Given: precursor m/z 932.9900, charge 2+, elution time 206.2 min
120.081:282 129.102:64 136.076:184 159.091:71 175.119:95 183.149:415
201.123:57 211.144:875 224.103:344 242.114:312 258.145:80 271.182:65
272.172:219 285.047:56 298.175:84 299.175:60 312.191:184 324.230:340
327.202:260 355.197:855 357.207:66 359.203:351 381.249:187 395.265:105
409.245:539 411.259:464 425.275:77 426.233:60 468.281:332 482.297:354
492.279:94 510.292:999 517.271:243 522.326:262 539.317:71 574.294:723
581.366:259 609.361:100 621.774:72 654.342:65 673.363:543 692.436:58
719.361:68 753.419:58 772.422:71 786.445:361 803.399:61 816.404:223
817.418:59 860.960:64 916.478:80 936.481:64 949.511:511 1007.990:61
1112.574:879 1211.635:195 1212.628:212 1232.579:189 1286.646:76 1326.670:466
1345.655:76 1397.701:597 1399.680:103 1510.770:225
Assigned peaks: 136.076 [Y immonium], 175.119 [y1], 183.149 [int PL-CO], 211.144 [int PL], 224.103 [b2-H2O], 242.114 [b2], 272.172 [y2], 324.230 [int PLI], 327.202 [a3], 355.197 [b3], 359.203 [y3], 395.265 [int PLIA], 468.281 [b4], 510.292 [int PLIAD], 517.271 [y5], 539.317 [b5], 574.294 [y6], 609.361 [int PLIADV], 654.342 [b6], 673.363 [y7], 753.419 [b7], 786.445 [y8], 860.960 [y16++], 916.478 [b8], 949.511 [y9], 1112.574 [y10], 1211.635 [y11], 1212.628 [y11 isotope], 1326.670 [y12], 1397.701 [y13], 1510.770 [y14]
Possible peptides:
1) (carb)-TPLIADVYYIVGGTSPR - near certain, 99%
PTMs: carbamylation on the N-terminus; Calculated mass: 1863.9731 Da; Intensity explained: 71%; Cleavages seen: 15 of 16; Species: Homo sapiens; Neutral mass: 1863.965 Da; Residues whose order the peaks leave open: G13-T14

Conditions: The sample derives from Homo sapiens. Conditions of this sample: material: prostate tissue, FFPE radical prostatectomy; method: Super-SILAC spike-in standard, Q Exactive; extract: whole cell protein extract, FASP digest, SAX fractionation. Cleaved with trypsin. MS/MS fragmentation: HCD.